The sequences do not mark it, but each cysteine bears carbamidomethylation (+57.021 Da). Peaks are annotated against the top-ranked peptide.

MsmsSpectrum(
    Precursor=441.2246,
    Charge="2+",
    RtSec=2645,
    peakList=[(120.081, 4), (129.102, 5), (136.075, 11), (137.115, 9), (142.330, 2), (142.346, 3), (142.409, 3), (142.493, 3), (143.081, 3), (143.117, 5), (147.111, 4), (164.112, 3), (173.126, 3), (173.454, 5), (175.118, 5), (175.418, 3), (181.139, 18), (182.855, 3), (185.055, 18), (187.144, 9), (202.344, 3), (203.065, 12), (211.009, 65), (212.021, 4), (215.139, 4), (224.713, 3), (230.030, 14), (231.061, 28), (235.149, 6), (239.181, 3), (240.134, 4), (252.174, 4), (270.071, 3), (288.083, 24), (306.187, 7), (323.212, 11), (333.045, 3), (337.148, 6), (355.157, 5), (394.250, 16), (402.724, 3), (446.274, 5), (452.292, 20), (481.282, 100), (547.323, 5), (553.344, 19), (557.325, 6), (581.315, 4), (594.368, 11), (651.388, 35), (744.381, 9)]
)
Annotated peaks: y1 +R[Label:13C(6)] (181.139); y2 +A (252.174); y3 +A (323.212); y4 +A (394.250); y5 +S (481.282); y6 +L (594.368); y7 +G (651.388); b2 +DD (231.061); b3 +G (288.083); y1-NH3 (164.112); y2-NH3 (235.149); y3-NH3 (306.187); b3-H2O (270.071); a2 (203.065); AA internal (143.081)
Best candidate: DDGLSAAAR[Label:13C(6)]
Certainty: high, 99%
Elemental formula: C28[13C]6H58N12O15
Monoisotopic mass: 880.4346 Da
Bond coverage: 7 of 8
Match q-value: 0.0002
Protein match: Small EDRK-rich factor 2 (SERF2, P84101)
Location: 28-36
Residues the ladder does not order: none

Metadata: This one is from Homo sapiens. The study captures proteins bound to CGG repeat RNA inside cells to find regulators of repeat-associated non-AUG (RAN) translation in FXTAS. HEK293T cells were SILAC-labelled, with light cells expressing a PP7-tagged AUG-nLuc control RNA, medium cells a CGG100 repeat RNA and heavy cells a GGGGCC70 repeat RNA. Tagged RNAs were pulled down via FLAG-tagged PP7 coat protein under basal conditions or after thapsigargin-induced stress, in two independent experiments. The sample: strain: HEK293T; material: cells; extract: FLAG pull-down of PP7-tagged RNA. Digestion of the proteins employed trypsin. These are HCD spectra acquired on Orbitrap Fusion.